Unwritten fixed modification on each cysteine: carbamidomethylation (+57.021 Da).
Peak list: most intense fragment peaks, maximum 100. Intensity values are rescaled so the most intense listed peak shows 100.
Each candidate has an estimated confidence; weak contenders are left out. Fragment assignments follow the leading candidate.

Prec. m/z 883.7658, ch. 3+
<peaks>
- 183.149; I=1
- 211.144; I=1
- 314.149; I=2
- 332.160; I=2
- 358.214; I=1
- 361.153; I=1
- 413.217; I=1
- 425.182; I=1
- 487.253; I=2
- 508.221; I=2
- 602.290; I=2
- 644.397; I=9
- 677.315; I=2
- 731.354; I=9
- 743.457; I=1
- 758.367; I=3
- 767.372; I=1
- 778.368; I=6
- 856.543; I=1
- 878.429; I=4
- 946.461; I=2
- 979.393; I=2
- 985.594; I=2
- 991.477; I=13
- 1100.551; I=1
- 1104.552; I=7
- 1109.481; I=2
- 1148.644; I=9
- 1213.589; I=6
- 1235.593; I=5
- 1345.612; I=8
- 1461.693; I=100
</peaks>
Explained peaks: {"677.32": "y5", "778.37": "y6", "991.48": "y8", "1104.55": "y9", "1235.59": "y10", "1461.69": "y12", "731.35": "y12^2", "946.46": "y16^2", "758.37": "b7", "183.15": "internal PL-CO", "211.14": "internal PL", "314.15": "internal PFS-H2O", "332.16": "internal PFS", "358.21": "internal PLF", "487.25": "internal PLFE"}
What it could be:
1. VGDPLFEPFSVPEMINVTHAYMR [0.90]
Modifications: none
Theoretical neutral mass: 2648.2767 Da
Intensity explained: 75%
Bonds covered: 7 of 22
Protein: Uncharacterized protein (PPAR00522_LOCUS21450, A0A7S0VSX0)
Location: 323-345
Observed mass: 2648.276 Da
Order not shown by the fragments: V1-E7, P8-V11, P12-E13, N16-V17, H19-R23

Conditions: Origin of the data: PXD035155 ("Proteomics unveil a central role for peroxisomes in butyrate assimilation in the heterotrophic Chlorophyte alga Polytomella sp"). The sample was prepared from Polytomella sp. SAG 198.80. The peptides result from digestion with trypsin. Instrument of acquisition: Q Exactive HF.